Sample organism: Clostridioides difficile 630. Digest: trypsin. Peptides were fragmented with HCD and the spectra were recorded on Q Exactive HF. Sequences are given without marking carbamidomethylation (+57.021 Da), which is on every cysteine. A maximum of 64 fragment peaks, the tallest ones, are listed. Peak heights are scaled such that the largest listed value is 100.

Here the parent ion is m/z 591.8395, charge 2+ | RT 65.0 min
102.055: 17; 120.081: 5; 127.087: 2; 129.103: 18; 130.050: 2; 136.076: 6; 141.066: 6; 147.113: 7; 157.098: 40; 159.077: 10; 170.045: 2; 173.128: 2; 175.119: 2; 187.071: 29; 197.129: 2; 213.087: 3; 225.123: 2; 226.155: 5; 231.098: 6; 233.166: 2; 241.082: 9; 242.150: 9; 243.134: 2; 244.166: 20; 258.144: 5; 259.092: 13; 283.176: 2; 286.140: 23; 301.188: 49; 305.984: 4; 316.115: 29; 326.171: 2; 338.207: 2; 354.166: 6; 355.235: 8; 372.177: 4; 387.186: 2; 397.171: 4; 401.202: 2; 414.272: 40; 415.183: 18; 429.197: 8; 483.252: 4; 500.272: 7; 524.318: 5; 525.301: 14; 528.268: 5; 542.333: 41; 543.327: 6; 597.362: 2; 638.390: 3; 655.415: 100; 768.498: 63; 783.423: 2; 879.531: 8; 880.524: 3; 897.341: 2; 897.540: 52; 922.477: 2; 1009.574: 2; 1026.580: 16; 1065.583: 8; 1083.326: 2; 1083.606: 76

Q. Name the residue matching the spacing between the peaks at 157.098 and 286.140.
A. The two peaks differ by 129.042; this matches glutamate (E), residue mass 129.043.

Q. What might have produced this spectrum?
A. {"VGEEILQLGPK": "confident"}

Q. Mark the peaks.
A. 147.113 y1; 244.166 y2; 301.188 y3; 414.272 y4; 542.333 y5; 655.415 y6; 768.498 y7; 897.540 y8; 1026.580 y9; 1083.606 y10; 157.098 b2; 286.140 b3; 415.183 b4; 528.268 b5; 226.155 y2-H2O; 283.176 y3-H2O; 525.301 y5-NH3; 638.390 y6-NH3; 879.531 y8-H2O; 397.171 b4-H2O; 129.103 a2; 258.144 a3; 387.186 a4; 500.272 a5; 159.077 int GE-CO; 187.071 int GE; 225.123 int EI-H2O; 231.098 int EE-CO; 241.082 int EE-H2O; 242.150 int LQ; 243.134 int EI; 259.092 int EE; 316.115 int GEE; 354.166 int EEI-H2O; 355.235 int ILQ; 372.177 int EEI; 429.197 int GEEI; 102.055 imm(E)

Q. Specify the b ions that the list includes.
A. b2, b3, b4 and b5.

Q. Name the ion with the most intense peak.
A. Peak m/z 655.415 -> y6: the last 6 residues (LQLGPK), charge 1+.